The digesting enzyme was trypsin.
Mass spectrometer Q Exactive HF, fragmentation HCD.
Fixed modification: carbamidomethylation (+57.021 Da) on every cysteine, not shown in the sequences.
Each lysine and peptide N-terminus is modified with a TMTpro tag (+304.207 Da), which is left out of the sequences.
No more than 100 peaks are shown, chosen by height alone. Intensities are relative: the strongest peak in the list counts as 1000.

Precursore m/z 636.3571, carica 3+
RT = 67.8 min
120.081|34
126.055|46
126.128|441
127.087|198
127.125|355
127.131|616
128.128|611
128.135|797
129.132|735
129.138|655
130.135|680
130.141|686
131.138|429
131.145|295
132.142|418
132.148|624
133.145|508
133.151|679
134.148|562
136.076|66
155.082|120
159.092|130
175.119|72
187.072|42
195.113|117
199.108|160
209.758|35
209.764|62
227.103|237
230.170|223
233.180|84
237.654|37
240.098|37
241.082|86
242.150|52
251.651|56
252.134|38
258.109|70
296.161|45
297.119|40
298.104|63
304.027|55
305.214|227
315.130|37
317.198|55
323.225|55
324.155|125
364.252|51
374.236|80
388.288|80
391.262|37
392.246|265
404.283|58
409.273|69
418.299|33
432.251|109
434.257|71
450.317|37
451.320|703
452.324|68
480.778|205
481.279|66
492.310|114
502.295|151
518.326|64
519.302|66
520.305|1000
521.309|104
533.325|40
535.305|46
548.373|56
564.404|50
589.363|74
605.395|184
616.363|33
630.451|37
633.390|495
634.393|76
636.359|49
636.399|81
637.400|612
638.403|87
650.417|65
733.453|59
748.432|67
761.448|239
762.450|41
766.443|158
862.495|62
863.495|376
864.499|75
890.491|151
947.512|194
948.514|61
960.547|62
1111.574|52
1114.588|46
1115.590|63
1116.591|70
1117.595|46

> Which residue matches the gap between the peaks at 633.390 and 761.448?
The gap equals 128.058 and corresponds to glutamine (Q), which has a residue mass of 128.059.

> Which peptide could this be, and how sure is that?
SQLQEGPPEWK 0.99

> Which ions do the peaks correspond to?
520.305 b2, 128.135 reporter ion, 129.132 reporter ion, 451.320 y1, 130.141 reporter ion, 130.135 reporter ion, 133.151 reporter ion, 129.138 reporter ion, 132.148 reporter ion, 127.131 reporter ion, 128.128 reporter ion, 134.148 reporter ion, 133.145 reporter ion, 633.390 b3, 126.128 reporter ion, 131.138 reporter ion, 132.142 reporter ion, 863.495 y4, 127.125 reporter ion, 131.145 reporter ion, 392.246 b1, 761.448 b4, 227.103 internal PE, 305.214 whole tag, 480.778 y5(2+), 127.087 internal GP-CO, 947.512 b6, 605.395 a3, 199.108 internal PE-CO, 766.443 y3, 502.295 b2-H2O, 890.491 b5, 159.092 imm. W, 324.155 internal PPE, 155.082 internal GP, 195.113 internal PP, 492.310 a2, 432.251 y4(2+), 521.309 b2 13C, 634.393 b3 13C, 864.499 y4 13C, 258.109 internal QE, 452.324 y1 13C, 748.432 y3-H2O, 481.279 y5(2+) 13C, 862.495 a5, 960.547 y5, 948.514 b6 13C, 733.453 a4, 242.150 internal QL, 364.252 a1, 636.359 precursor(3+), 187.072 internal EG, 762.450 b4 13C, 297.119 internal QEG-H2O, 252.134 internal GPP, 240.098 internal QE-H2O, 315.130 internal QEG, 616.363 b3-NH3

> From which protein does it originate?
Fibrinogen alpha chain (Fga, P06399), residues 240 to 250; it is shared, with other genes numbering 1.

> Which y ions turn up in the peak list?
y1, y3, y4 and y5.

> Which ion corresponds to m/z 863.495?
That's y4 at m/z 863.495, in other words the last 4 residues (PEWK), charge 1+.

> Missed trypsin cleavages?
There are none.